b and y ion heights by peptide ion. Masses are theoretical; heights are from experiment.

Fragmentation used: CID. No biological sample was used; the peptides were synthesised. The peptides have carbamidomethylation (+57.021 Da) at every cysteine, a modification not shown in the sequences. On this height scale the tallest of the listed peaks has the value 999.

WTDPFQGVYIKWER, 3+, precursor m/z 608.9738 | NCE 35
175.119 9 y1+
288.134 66 b2+
304.162 10 y2+
309.672 20 y4++
366.214 16 y5++
403.161 36 b3+
447.745 122 y6++
490.241 44 y3+
497.279 18 y7++
500.214 26 b4+
525.790 374 y8++
589.819 138 y9++
618.336 34 y4+
647.282 33 b5+
663.354 57 y10++
668.340 7 b11++
711.880 712 y11++
731.420 52 y5+
761.380 15 b12++
769.394 999 y12++
819.917 273 y13++
825.901 55 b13++
832.362 16 b7+
894.483 16 y6+
931.431 8 b8+
993.552 45 y7+
1050.573 6 y8+
1094.494 3 b9+
1178.632 2 y9+
1335.673 1 b11+

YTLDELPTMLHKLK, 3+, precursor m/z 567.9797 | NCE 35
260.197 5 y2+
263.179 1 y4++
265.118 142 b2+
319.721 1 y5++
378.202 3 b3+
385.241 4 y6++
388.292 8 y3+
435.765 5 y7++
484.292 87 y8++
493.229 26 b4+
525.351 17 y4+
540.834 124 y9++
605.355 86 y10++
622.272 8 b5+
638.435 12 y5+
657.824 3 b11++
662.868 235 y11++
719.410 999 y12++
735.356 17 b6+
769.475 15 y6+
769.934 329 y13++
778.413 23 b13++
832.409 1 b7+
870.523 7 y7+
933.456 3 b8+
967.576 35 y8+
1064.497 3 b9+
1080.660 2 y9+
1177.581 1 b10+
1209.702 1 y10+
1314.640 1 b11+
1324.729 1 y11+
1442.735 1 b12+

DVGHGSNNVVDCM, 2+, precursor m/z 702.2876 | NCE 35
215.103 8 b2+
272.124 1 b3+
277.122 8 b6++
310.089 214 y2+
391.165 2 b8++
409.183 7 b4+
425.116 413 y3+
440.699 15 b9++
466.204 2 b5+
490.233 38 b10++
524.184 372 y4+
547.747 39 b11++
553.237 18 b6+
566.729 4 y10++
595.240 164 y11++
623.253 62 y5+
627.762 369 b12++
644.774 18 y12++
667.279 40 b7+
737.296 25 y6+
781.322 67 b8+
851.339 22 y7+
880.391 752 b9+
938.371 4 y8+
979.459 999 b10+
995.392 11 y9+
1094.486 378 b11+
1132.451 8 y10+
1189.472 41 y11+
1254.517 24 b12+

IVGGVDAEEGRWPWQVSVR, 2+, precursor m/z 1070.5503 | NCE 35
327.203 5 b4+
361.219 16 y3+
426.271 4 b5+
460.288 15 y4+
541.298 7 b6+
542.275 2 b11++
588.346 19 y5+
607.333 13 y9++
612.335 7 b7+
635.315 1 b12++
635.844 199 y10++
700.365 105 y11++
741.378 12 b8+
764.886 17 y12++
774.426 26 y6+
776.881 8 b14++
800.405 999 y13++
840.910 30 b15++
857.918 45 y14++
870.420 19 b9+
871.478 205 y7+
890.444 8 b16++
907.453 12 y15++
927.442 18 b10+
935.963 22 y16++
983.495 17 b18++
1057.558 137 y8+
1083.543 75 b11+
1269.622 68 b12+
1270.680 90 y10+
1366.675 10 b13+
1399.723 38 y11+
1528.766 3 y12+
1552.754 15 b14+
1599.803 2 y13+
1680.813 28 b15+
1779.881 16 b16+
1866.913 5 b17+
1870.919 1 y16+
1965.982 40 b18+

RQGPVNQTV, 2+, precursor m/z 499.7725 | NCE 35
219.134 91 y2+
220.124 5 b4++
285.167 46 b2+
326.680 5 b6++
342.188 22 b3+
347.193 32 y3+
390.709 40 b7++
439.241 2 b4+
441.233 999 b8++
461.235 76 y4+
538.310 137 b5+
560.304 1 y5+
652.353 66 b6+
657.357 22 y6+
714.378 45 y7+
780.411 186 b7+
842.437 1 y8+
881.459 17 b8+

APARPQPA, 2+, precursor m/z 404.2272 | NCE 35
169.097 61 b2+
187.108 678 y2+
240.134 17 b3+
247.148 14 b5++
284.664 1 y5++
311.177 64 b6++
315.166 5 y3+
320.182 6 y6++
359.703 165 b7++
368.709 573 y7++
396.235 182 b4+
412.219 44 y4+
493.288 33 b5+
568.320 32 y5+
621.347 999 b6+
639.357 215 y6+
736.410 30 y7+